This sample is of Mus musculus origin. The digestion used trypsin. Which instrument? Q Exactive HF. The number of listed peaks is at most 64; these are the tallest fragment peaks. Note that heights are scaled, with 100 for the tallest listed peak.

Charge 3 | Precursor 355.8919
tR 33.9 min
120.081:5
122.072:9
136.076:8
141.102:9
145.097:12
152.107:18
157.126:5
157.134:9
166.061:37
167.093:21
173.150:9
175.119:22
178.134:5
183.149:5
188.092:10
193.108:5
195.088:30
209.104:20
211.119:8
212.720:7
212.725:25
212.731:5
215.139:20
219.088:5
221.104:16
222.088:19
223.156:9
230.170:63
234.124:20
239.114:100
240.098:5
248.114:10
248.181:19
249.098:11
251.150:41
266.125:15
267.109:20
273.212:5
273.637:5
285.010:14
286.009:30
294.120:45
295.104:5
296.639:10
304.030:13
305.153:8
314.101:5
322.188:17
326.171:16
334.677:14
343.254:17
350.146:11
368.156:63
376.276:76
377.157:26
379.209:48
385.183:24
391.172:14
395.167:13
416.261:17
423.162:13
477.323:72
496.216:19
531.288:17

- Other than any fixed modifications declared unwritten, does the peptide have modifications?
  Yes, it bears a TMT 6/10/11-plex tag on K8.

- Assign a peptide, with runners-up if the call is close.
  IHAGPITK(tmt)
Chance of being right: 0.98
Runners-up: none found

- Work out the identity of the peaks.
  223.156 (a(2)) | 230.170 (intact tag) | 251.150 (b(2)) | 266.125 (int HAG) | 322.188 (b(3)) | 376.276 (y(1)) | 379.209 (b(4)) | 477.323 (y(2))

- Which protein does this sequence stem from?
  26S proteasome regulatory subunit 10B (Psmc6, P62334), residues 315 to 322.

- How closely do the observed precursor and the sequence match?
  Calc. m/z 355.8921, error -0.6 ppm.

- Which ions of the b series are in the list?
  b2, b3 and b4.

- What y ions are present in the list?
  y1 and y2.